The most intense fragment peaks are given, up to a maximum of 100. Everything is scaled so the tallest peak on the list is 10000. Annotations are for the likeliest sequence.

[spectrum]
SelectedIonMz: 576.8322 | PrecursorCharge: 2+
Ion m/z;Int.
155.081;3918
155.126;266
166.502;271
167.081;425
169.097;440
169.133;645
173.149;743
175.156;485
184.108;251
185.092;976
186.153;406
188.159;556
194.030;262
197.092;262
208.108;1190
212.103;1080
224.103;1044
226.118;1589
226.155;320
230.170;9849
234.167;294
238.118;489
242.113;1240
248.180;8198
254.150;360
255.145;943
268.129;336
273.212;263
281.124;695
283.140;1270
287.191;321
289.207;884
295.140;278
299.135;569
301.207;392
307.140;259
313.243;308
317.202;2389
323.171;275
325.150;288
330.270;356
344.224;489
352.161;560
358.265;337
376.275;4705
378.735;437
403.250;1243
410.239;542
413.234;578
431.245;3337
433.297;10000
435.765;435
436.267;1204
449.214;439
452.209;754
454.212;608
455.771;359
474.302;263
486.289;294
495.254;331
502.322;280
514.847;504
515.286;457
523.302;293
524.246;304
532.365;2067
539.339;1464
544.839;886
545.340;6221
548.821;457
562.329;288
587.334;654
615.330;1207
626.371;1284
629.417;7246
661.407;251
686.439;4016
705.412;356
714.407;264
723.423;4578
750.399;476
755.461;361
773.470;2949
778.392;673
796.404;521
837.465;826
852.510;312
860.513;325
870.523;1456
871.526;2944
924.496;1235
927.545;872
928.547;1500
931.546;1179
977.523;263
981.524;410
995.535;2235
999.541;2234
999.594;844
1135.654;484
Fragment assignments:
- y1 +K(tmt), 376.275
- y2 +G, 433.297
- y3 +V, 532.365
- y4 +P, 629.417
- y5 +G, 686.439
- y6 +S, 773.470
- y7 +P, 870.523
- y7++, 435.765
- y8 +G, 927.545
- b2 +GP, 155.081
- b3 +A, 226.118
- b4 +G, 283.140
- b7 +PSG, 524.246
- y1-H2O, 358.265
- y6-H2O, 755.461
- y7-H2O, 852.510
- b3-H2O, 208.108
- b6-H2O, 449.214
- a4, 255.145
- internal GPS-H2O, 224.103
- internal GPS, 242.113
- internal GPV, 254.150
- internal GPSG, 299.135
- internal PAGP, 323.171
- internal PSGPVG, 495.254
- cleaved tag, 230.170
Best candidate: GPAGPSGPVGK(tmt)
P(correct): 99%
Mods: a TMT 6/10/11-plex tag on K11 | Elemental formula: C48[13C]4H86N13[15N]O15 | Calculated monoisotopic mass: 1151.6502 Da | Mass error: -0.3 ppm | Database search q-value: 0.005 | Protein match: Collagen alpha-2(I) chain (Col1a2, Q01149) | Precursor neutral mass: 1151.650 Da

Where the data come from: Derived from Mus musculus. Ex vivo enhanced RNA interactome capture (eRIC) was used to define the RNA-bound proteomes of mouse brain, kidney and liver, comparing UV-crosslinked organ cryosections with non-crosslinked controls and with the total proteome input. Cleaved with trypsin. Run on Orbitrap Fusion Lumos.